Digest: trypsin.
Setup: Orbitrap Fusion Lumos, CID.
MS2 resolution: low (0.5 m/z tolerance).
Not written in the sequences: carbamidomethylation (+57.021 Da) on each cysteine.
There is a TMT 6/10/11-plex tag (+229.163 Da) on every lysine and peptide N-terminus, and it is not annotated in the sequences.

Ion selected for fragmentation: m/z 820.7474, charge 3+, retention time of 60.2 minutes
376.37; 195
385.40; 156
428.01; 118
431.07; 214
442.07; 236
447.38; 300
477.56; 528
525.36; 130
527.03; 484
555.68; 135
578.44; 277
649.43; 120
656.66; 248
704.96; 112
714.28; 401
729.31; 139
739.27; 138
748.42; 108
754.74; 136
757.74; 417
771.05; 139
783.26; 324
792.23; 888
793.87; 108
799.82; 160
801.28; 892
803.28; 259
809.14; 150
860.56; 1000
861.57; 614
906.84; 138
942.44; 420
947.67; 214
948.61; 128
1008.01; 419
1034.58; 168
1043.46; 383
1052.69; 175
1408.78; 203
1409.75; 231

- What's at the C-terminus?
  K = lysine.

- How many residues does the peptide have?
  Residues: 20.

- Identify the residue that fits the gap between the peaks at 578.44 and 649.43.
  The match is alanine (A): gap 70.99, residue mass 71.04.

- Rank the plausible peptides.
  - AHSPM[Oxidation]IAVGSDDSSPNAMAK (confidence 99%)

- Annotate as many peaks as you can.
  m/z 376.37: y1
m/z 385.40: b5 2+
m/z 431.07: y6 2+
m/z 442.07: b6 2+
m/z 447.38: y2
m/z 477.56: b7 2+
m/z 525.36: b3
m/z 527.03: b8 2+
m/z 555.68: b9 2+
m/z 578.44: y3
m/z 649.43: y4
m/z 656.66: b11 2+
m/z 704.96: y12 2+ or b12-H2O 2+
m/z 714.28: b12 2+
m/z 748.42: b13-H2O 2+
m/z 754.74: y13 2+
m/z 757.74: b13 2+
m/z 792.23: b14-H2O 2+
m/z 801.28: b14 2+
m/z 860.56: y6
m/z 861.57: y6 isotope
m/z 906.84: b16 2+
m/z 942.44: b17 2+
m/z 947.67: y7
m/z 948.61: y7 isotope
m/z 1043.46: b19 2+
m/z 1052.69: b8
m/z 1408.78: y12

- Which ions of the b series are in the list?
  b3, b5, b6, b7, b8, b9, b11, b12, b13, b14, b16, b17 and b19.

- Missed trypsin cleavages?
  No missed cleavages.